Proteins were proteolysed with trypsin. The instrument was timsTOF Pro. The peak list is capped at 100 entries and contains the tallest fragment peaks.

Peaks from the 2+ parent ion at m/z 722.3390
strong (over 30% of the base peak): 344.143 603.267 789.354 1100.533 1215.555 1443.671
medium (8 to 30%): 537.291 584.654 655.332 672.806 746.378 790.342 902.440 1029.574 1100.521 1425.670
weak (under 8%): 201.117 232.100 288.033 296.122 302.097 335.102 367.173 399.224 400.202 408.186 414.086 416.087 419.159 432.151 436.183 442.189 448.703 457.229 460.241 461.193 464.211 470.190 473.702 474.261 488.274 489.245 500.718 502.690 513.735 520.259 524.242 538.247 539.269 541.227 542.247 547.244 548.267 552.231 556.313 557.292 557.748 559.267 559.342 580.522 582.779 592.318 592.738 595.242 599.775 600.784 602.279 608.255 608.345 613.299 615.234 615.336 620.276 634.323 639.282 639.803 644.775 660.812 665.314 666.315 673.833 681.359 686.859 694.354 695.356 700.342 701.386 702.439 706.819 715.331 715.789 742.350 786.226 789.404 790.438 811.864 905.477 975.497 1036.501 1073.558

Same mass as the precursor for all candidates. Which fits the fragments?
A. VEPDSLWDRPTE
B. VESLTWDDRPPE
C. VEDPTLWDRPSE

C = VEDPTLWDRPSE. The number of matched b and y ions is 2 for A, 3 for B and 9 for C.

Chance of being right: 0.99
Fragment assignments:
| m/z | ion |
|---|---|
| 1100.533 | y9 |
| 1443.671 | p |
| 1215.555 | y10 |
| 789.354 | y6 |
| 344.143 | b3 |
| 603.267 | y5 |
| 655.332 | b6 |
| 902.440 | y7 |
| 672.806 | y11 2+ |
| 613.299 | internal PTLWD |
| 542.247 | b5 |
| 548.267 | b9-NH3 2+ |
| 639.803 | b11-H2O 2+ |
| 524.242 | b5-H2O |
| 599.775 | y10-NH3 2+ |